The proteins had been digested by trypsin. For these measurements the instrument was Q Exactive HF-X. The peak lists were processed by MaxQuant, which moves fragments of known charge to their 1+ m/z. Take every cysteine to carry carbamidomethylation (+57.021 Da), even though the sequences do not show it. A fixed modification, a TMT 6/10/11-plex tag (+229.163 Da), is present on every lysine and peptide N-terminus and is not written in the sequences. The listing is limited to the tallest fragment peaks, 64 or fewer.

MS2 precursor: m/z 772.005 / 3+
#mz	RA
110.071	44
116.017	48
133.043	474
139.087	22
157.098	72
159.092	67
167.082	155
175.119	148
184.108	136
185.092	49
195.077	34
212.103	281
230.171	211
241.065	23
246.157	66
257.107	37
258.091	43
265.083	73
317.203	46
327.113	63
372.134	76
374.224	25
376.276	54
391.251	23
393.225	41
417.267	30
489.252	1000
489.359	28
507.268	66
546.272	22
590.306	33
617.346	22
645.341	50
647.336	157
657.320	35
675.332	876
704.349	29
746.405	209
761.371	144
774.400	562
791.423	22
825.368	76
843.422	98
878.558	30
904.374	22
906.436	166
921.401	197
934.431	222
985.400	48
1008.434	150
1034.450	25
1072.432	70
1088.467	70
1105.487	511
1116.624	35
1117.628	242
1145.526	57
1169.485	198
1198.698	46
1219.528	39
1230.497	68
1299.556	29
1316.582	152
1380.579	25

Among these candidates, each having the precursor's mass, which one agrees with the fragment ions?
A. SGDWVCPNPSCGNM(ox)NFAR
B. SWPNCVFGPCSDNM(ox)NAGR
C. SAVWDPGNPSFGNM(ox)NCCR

Best fit: A
For the b and y ions, the match counts are 16 for A, 2 for B and 2 for C.

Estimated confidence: 0.99
Ion assignments: 133.043 -> immonium C(cam), 157.098 -> internal-PS-CO, 159.092 -> immonium W, 167.082 -> internal-PS-H2O, 175.119 -> y1, 184.108 -> internal-PN-CO, 185.092 -> internal-PS, 212.103 -> internal-PN, 230.171 -> tag ion, 246.157 -> y2, 258.091 -> internal-CP, 317.203 -> b1, 372.134 -> internal-CPN, 374.224 -> b2, 393.225 -> y3, 489.252 -> b3, 507.268 -> y4, 590.306 -> y5-CH4SO, 647.336 -> a4, 657.320 -> b4-H2O, 675.332 -> b4, 704.349 -> y6-CH4SO, 746.405 -> a5, 761.371 -> y7-CH4SO, 774.400 -> b5, 825.368 -> y7, 904.374 -> y15-H2O++, 906.436 -> a6, 921.401 -> y8-CH4SO, 934.431 -> b6, 985.400 -> y8, 1008.434 -> y9-CH4SO, 1072.432 -> y9, 1105.487 -> y10-CH4SO, 1145.526 -> b8, 1169.485 -> y10, 1219.528 -> y11-CH4SO, 1316.582 -> y12-CH4SO, 1380.579 -> y12